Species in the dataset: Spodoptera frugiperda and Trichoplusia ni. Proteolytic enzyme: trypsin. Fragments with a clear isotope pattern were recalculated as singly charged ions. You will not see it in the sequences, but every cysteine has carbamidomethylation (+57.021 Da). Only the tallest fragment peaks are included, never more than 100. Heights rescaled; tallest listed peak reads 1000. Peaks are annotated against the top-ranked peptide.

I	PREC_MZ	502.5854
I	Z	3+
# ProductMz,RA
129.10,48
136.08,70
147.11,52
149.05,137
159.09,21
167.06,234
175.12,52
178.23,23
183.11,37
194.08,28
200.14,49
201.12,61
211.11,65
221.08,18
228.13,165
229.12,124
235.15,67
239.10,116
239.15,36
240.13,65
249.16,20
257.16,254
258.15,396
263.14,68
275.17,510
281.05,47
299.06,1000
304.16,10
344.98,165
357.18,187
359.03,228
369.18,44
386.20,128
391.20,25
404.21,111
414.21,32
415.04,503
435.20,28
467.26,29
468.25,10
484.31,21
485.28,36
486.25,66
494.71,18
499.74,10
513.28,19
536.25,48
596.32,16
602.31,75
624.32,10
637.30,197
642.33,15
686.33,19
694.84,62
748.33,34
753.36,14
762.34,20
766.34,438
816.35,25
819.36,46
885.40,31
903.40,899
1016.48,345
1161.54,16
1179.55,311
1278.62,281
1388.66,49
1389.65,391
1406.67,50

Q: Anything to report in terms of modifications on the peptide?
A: Negative.

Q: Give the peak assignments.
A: [(175.12, "y1 +R"), (304.16, "y2 +E"), (435.20, "y3 +M"), (536.25, "y4 +T"), (637.30, "y5 +T"), (766.34, "y6 +E"), (903.40, "y7 +H"), (1016.48, "y8 +L"), (1179.55, "y9 +Y"), (1278.62, "y10 +V"), (1406.67, "y11 +Q"), (228.13, "b2 +VQ"), (748.33, "y6-H2O"), (885.40, "y7-H2O"), (499.74, "y8-H2O^2"), (1161.54, "y9-H2O"), (1388.66, "y11-H2O"), (1389.65, "y11-NH3"), (694.84, "y11-H2O^2"), (211.11, "b2-NH3"), (200.14, "a2"), (235.15, "int. VY-CO"), (263.14, "int. VY"), (391.20, "int. QVY"), (414.21, "int. YLH"), (513.28, "int. VYLH"), (136.08, "imm(Y)")]

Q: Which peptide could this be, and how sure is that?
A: {"VQVYLHETTMER": "99%"}

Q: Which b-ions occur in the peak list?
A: b2.

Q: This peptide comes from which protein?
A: Cullin-1 (LOC118279685, A0A9R0E4L5, Spodoptera frugiperda), residues 297 to 308 (other genes whose proteins hold it: 1).

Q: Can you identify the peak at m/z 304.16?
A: m/z 304.16 represents y2, namely the last 2 residues (ER), charge 1+.